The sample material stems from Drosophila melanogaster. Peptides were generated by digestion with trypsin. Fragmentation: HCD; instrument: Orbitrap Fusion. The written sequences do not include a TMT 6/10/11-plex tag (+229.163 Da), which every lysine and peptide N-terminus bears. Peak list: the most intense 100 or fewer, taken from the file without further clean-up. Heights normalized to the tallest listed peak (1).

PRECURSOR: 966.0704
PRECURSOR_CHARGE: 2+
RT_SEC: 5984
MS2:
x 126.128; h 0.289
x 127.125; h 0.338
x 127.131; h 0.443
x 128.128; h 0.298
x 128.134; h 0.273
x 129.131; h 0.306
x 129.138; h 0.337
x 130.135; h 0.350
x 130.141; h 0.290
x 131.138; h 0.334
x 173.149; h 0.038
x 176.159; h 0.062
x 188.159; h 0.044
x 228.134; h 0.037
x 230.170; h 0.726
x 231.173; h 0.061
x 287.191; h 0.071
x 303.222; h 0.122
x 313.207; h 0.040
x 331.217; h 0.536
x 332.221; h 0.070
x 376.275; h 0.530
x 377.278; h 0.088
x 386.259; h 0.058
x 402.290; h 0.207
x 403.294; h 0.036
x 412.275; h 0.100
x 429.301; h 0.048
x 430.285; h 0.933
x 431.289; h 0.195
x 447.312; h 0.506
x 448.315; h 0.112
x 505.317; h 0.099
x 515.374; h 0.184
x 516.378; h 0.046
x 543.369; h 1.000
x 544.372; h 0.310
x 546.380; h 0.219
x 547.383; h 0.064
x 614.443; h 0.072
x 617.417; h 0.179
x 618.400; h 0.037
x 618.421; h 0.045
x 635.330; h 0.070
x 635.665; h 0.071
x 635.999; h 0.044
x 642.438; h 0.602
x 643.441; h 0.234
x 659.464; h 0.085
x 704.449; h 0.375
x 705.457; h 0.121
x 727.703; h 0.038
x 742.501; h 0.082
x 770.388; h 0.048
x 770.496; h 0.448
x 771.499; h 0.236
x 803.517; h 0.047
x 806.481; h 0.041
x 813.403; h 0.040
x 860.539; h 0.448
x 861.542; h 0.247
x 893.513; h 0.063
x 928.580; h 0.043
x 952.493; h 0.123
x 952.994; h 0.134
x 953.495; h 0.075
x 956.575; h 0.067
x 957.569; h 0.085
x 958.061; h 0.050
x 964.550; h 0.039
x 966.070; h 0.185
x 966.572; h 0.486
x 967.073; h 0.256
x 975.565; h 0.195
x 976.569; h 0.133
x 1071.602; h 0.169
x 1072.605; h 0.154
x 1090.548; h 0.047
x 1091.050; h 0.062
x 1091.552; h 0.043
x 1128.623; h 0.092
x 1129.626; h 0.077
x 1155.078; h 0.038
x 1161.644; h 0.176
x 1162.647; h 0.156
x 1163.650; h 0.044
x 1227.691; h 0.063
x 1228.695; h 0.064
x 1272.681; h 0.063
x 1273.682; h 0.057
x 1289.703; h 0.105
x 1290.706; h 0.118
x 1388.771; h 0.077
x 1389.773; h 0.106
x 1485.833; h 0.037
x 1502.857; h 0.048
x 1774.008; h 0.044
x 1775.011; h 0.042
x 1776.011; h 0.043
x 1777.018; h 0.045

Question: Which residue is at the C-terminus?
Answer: Lysine (K).

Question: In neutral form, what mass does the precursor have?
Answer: Subtract 1.00728 from the m/z and multiply the result by 2: 1930.126 Da.

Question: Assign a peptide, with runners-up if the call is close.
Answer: TVIVQWDGVSAVAK
Assignment confidence: 0.99
Alternative assignments: -

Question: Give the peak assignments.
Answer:
126.128 reporter ion
127.125 reporter ion
127.131 reporter ion
128.128 reporter ion
128.134 reporter ion
129.131 reporter ion
129.138 reporter ion
130.135 reporter ion
130.141 reporter ion
131.138 reporter ion
228.134 internal VQ
230.170 whole tag
231.173 whole tag M+1
303.222 a1
331.217 b1
332.221 b1 M+1
376.275 y1
377.278 y1 M+1
402.290 a2
403.294 a2 M+1
412.275 b2-18
429.301 y2-18
430.285 b2
431.289 b2 M+1
447.312 y2
448.315 y2 M+1
515.374 a3
516.378 a3 M+1
543.369 b3
544.372 b3 M+1
546.380 y3
547.383 y3 M+1
614.443 a4
617.417 y4
618.421 y4 M+1
642.438 b4
643.441 b4 M+1
704.449 y5
705.457 y5 M+1
742.501 a5
770.496 b5
771.499 b5 M+1
803.517 y6
860.539 y7
861.542 y7 M+1
928.580 a6
956.575 b6
966.070 precursor^2
975.565 y8
976.569 y8 M+1
1071.602 b7
1072.605 b7 M+1
1128.623 b8
1129.626 b8 M+1
1161.644 y9
1162.647 y9 M+1
1163.650 y9 M+2
1227.691 b9
1228.695 b9 M+1
1272.681 y10-17
1273.682 y10-17 M+1
1289.703 y10
1290.706 y10 M+1
1388.771 y11
1389.773 y11 M+1

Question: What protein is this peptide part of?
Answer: Regucalcin (smp-30, H8F4T3), residues 83 to 96.

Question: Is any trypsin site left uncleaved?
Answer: The peptide contains none.